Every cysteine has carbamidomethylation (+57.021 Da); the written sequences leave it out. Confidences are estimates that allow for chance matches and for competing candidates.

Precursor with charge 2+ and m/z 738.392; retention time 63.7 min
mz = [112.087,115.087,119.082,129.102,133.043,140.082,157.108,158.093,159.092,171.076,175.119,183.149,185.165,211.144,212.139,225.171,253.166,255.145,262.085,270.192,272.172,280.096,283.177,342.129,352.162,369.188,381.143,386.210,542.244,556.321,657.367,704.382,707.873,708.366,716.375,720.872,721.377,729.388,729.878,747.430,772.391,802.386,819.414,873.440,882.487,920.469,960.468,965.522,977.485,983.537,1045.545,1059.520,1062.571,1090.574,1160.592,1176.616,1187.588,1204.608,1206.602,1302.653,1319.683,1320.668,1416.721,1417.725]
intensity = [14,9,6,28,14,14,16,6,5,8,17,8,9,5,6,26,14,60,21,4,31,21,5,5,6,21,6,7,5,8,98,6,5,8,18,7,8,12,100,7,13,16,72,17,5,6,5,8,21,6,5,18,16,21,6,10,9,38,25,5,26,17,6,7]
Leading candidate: RLFWTDTGINPR, 99%
Modified residues: none | Formula: C67H102N20O18 | Explained intensity: 70% | Protein match: Pro-epidermal growth factor (EGF, P01133) | Location: 611-622 | Precursor neutral mass: 1474.769 Da | Residues the ladder does not order: none
Annotated peaks: 175.119 -> y1, 272.172 -> y2, 386.210 -> y3, 556.321 -> y5, 657.367 -> y6, 772.391 -> y7, 873.440 -> y8, 1059.520 -> y9, 1206.602 -> y10, 1319.683 -> y11, 270.192 -> b2, 704.382 -> b5, 819.414 -> b6, 920.469 -> b7, 977.485 -> b8, 1090.574 -> b9, 1204.608 -> b10, 157.108 -> y1-H2O, 158.093 -> y1-NH3, 255.145 -> y2-NH3, 369.188 -> y3-NH3, 1302.653 -> y11-NH3, 253.166 -> b2-NH3, 802.386 -> b6-NH3, 960.468 -> b8-NH3, 1187.588 -> b10-NH3, 1062.571 -> a9, 1176.616 -> a10, 729.388 -> prec-H2O²⁺, 729.878 -> prec-NH3²⁺, 112.087 -> imm. R-NH3, 159.092 -> imm. W

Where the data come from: Material from Homo sapiens was analysed. Sample conditions: material: urine; method: Orbitrap Exploris 480, FAIMS 3 compensation voltages, 180 min gradient. Proteins were proteolysed with trypsin. Fragmentation technique: HCD.